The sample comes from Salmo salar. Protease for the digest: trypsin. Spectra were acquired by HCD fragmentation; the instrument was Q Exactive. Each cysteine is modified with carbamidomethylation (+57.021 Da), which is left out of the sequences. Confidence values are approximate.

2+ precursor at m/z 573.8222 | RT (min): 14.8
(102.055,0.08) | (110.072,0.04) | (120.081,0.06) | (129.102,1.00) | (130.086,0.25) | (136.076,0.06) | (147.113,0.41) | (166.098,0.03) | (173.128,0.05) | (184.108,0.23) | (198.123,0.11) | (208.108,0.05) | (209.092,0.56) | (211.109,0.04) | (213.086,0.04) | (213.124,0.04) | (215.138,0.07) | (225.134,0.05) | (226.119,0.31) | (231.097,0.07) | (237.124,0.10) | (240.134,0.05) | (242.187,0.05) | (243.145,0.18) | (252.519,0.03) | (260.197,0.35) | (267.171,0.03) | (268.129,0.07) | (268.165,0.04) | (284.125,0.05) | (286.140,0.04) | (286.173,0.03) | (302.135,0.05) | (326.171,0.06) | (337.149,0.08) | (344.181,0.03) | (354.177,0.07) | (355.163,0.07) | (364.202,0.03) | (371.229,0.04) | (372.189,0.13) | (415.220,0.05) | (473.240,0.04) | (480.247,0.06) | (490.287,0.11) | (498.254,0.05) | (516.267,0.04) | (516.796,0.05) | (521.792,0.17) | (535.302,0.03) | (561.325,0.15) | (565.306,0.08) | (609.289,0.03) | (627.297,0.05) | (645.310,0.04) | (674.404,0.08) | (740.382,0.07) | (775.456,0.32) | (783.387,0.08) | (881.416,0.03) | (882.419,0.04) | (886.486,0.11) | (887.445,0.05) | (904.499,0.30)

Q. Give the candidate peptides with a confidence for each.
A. NKETLATEIK (prob. 0.99)

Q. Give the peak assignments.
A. 102.055 -> immonium E, 129.102 -> y1-H2O, 130.086 -> y1-NH3, 147.113 -> y1, 213.086 -> internal-ET-H2O, 215.138 -> internal-TL, 225.134 -> b2-H2O, 226.119 -> b2-NH3, 231.097 -> internal-ET, 242.187 -> y2-H2O, 243.145 -> b2, 260.197 -> y2, 284.125 -> internal-ATE-H2O, 302.135 -> internal-ATE, 326.171 -> internal-ETL-H2O, 344.181 -> internal-ETL, 354.177 -> b3-H2O, 355.163 -> b3-NH3, 371.229 -> y3-H2O, 372.189 -> b3, 415.220 -> internal-ETLA, 473.240 -> b4, 490.287 -> y4, 516.796 -> y9++, 561.325 -> y5, 565.306 -> parent-NH3++, 674.404 -> y6, 775.456 -> y7, 886.486 -> y8-H2O, 887.445 -> b8, 904.499 -> y8

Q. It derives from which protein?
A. Glutathione S-transferase A (GSTA, B9EM96), residues 136 to 145.